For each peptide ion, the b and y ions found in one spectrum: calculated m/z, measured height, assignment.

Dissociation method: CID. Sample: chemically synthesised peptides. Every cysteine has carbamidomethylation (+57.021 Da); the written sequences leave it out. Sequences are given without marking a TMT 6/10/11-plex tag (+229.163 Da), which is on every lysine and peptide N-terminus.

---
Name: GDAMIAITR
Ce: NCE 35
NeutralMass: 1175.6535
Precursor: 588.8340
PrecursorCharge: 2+
msms:
- [175.119, 13, "y1+"]
- [276.167, 5, "y2+"]
- [287.192, 8, "b1+"]
- [388.228, 2, "y7++"]
- [389.251, 5, "y3+"]
- [402.219, 82, "b2+"]
- [460.288, 10, "y4+"]
- [473.256, 18, "b3+"]
- [573.372, 34, "y5+"]
- [604.296, 41, "b4+"]
- [704.412, 13, "y6+"]
- [717.380, 47, "b5+"]
- [775.449, 100, "y7+"]
- [788.417, 90, "b6+"]
- [890.476, 10, "y8+"]
- [901.501, 45, "b7+"]
- [1002.549, 25, "b8+"]

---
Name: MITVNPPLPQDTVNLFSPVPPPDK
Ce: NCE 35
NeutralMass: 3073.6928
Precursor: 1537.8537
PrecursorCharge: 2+
msms:
- [474.295, 1, "b2+"]
- [491.303, 2, "y2+"]
- [575.342, 3, "b3+"]
- [588.355, 12, "y3+"]
- [674.411, 8, "b4+"]
- [685.408, 13, "y4+"]
- [782.461, 100, "y5+"]
- [788.454, 28, "b5+"]
- [881.529, 2, "y6+"]
- [885.507, 2, "b6+"]
- [978.582, 11, "y7+"]
- [990.536, 2, "y16++"]
- [1065.614, 8, "y8+"]
- [1095.643, 18, "b8+"]
- [1192.696, 2, "b9+"]
- [1212.683, 3, "y9+"]
- [1325.767, 1, "y10+"]
- [1435.782, 5, "b11+"]
- [1439.810, 7, "y11+"]
- [1538.878, 2, "y12+"]
- [1635.898, 3, "b13+"]
- [1639.926, 6, "y13+"]
- [1749.941, 2, "b14+"]
- [1863.025, 2, "b15+"]
- [1980.064, 6, "y16+"]

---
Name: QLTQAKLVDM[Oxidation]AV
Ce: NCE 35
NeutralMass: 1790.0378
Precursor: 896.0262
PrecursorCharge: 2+
msms:
- [358.229, 4, "b1+"]
- [471.313, 4, "b2+"]
- [564.861, 5, "b6++"]
- [572.361, 4, "b3+"]
- [610.350, 3, "y9++"]
- [621.403, 12, "b7++"]
- [660.873, 1, "y10++"]
- [663.338, 1, "y6+"]
- [670.937, 26, "b8++"]
- [700.419, 4, "b4+"]
- [728.450, 100, "b9++"]
- [771.456, 3, "b5+"]
- [801.968, 19, "b10++"]
- [837.487, 27, "b11++"]
- [1020.596, 2, "y7+"]
- [1091.633, 3, "y8+"]
- [1128.714, 3, "b6+"]
- [1219.692, 1, "y9+"]
- [1241.798, 2, "b7+"]
- [1320.740, 2, "y10+"]
- [1340.867, 2, "b8+"]
- [1433.823, 2, "y11+"]

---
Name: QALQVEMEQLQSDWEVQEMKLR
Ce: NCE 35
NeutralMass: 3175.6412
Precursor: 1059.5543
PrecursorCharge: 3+
msms:
- [358.229, 10, "b1+"]
- [388.754, 13, "y4++"]
- [429.266, 20, "b2+"]
- [517.305, 7, "y6++"]
- [542.350, 23, "b3+"]
- [566.839, 23, "y7++"]
- [631.360, 13, "y8++"]
- [645.461, 10, "y3+"]
- [670.409, 50, "b4+"]
- [724.400, 100, "y9++"]
- [769.477, 37, "b5+"]
- [776.501, 30, "y4+"]
- [781.914, 13, "y10++"]
- [825.430, 23, "y11++"]
- [889.459, 27, "y12++"]
- [898.520, 67, "b6+"]
- [905.544, 20, "y5+"]
- [946.001, 30, "y13++"]
- [1010.030, 43, "y14++"]
- [1029.560, 50, "b7+"]
- [1033.603, 57, "y6+"]
- [1074.552, 30, "y15++"]
- [1132.671, 30, "y7+"]
- [1140.072, 43, "y16++"]
- [1158.603, 33, "b8+"]
- [1204.593, 30, "y17++"]
- [1254.127, 23, "y18++"]
- [1261.714, 30, "y8+"]
- [1286.661, 33, "b9+"]
- [1318.156, 17, "y19++"]
- [1374.698, 23, "y20++"]
- [1399.745, 20, "b10+"]
- [1410.217, 30, "y21++"]
- [1445.230, 13, "b20++"]
- [1447.793, 30, "y9+"]
- [1501.772, 27, "b21++"]
- [1527.804, 17, "b11+"]
- [1562.820, 13, "y10+"]
- [1614.836, 3, "b12+"]
- [1649.852, 17, "y11+"]
- [1729.863, 23, "b13+"]
- [1777.910, 10, "y12+"]
- [1890.995, 7, "y13+"]

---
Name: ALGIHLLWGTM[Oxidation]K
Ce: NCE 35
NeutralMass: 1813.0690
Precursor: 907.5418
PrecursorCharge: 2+
msms:
- [301.207, 15, "b1+"]
- [376.276, 54, "y1+"]
- [414.291, 25, "b2+"]
- [471.313, 45, "b3+"]
- [474.316, 2, "b7++"]
- [490.775, 4, "y6++"]
- [523.311, 6, "y2+"]
- [547.318, 5, "y7++"]
- [567.355, 2, "b8++"]
- [584.397, 69, "b4+"]
- [595.866, 2, "b9++"]
- [615.847, 4, "y8++"]
- [624.359, 8, "y3+"]
- [646.390, 2, "b10++"]
- [672.389, 5, "y9++"]
- [681.380, 53, "y4+"]
- [700.900, 6, "y10++"]
- [721.456, 71, "b5+"]
- [757.442, 20, "y11++"]
- [834.540, 88, "b6+"]
- [867.460, 75, "y5+"]
- [947.624, 100, "b7+"]
- [980.544, 59, "y6+"]
- [1093.628, 37, "y7+"]
- [1133.703, 59, "b8+"]
- [1190.725, 15, "b9+"]
- [1230.687, 54, "y8+"]
- [1291.772, 9, "b10+"]
- [1343.771, 7, "y9+"]
- [1400.792, 23, "y10+"]
- [1438.808, 27, "b11+"]
- [1513.876, 13, "y11+"]

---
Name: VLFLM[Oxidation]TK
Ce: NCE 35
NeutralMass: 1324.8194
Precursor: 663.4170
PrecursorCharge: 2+
msms:
- [329.239, 75, "b1+"]
- [376.276, 50, "y1+"]
- [442.323, 75, "b2+"]
- [477.323, 50, "y2+"]
- [589.391, 100, "b3+"]
- [624.359, 25, "y3+"]
- [702.475, 75, "b4+"]
- [737.443, 50, "y4+"]
- [884.511, 75, "y5+"]
- [997.595, 75, "y6+"]

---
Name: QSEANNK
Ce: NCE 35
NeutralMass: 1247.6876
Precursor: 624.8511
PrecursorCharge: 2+
msms:
- [358.229, 44, "b1+"]
- [376.276, 22, "y1+"]
- [445.261, 15, "b2+"]
- [490.319, 13, "y2+"]
- [574.303, 55, "b3+"]
- [604.362, 36, "y3+"]
- [645.341, 15, "b4+"]
- [675.399, 56, "y4+"]
- [759.383, 19, "b5+"]
- [804.441, 14, "y5+"]
- [873.426, 21, "b6+"]
- [891.473, 100, "y6+"]

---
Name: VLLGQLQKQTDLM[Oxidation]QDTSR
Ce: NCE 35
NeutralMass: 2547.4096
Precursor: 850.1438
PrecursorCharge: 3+
msms:
- [329.239, 20, "b1+"]
- [363.199, 60, "y3+"]
- [442.323, 20, "b2+"]
- [555.407, 20, "b3+"]
- [669.947, 40, "b8++"]
- [733.977, 20, "b9++"]
- [784.500, 20, "b10++"]
- [842.014, 100, "b11++"]
- [866.404, 60, "y7+"]
- [898.556, 40, "b12++"]
- [997.512, 20, "y15++"]
- [1093.616, 80, "b15++"]
- [1110.596, 40, "y17++"]

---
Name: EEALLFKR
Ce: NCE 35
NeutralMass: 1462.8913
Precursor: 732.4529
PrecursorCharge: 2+
msms:
- [359.213, 23, "b1+"]
- [453.310, 4, "y5++"]
- [488.255, 73, "b2+"]
- [532.377, 4, "y2+"]
- [553.350, 62, "y7++"]
- [559.292, 71, "b3+"]
- [645.397, 100, "b7++"]
- [672.377, 19, "b4+"]
- [679.445, 2, "y3+"]
- [792.529, 17, "y4+"]
- [905.613, 15, "y5+"]
- [976.651, 44, "y6+"]
- [1105.693, 25, "y7+"]
- [1289.787, 15, "b7+"]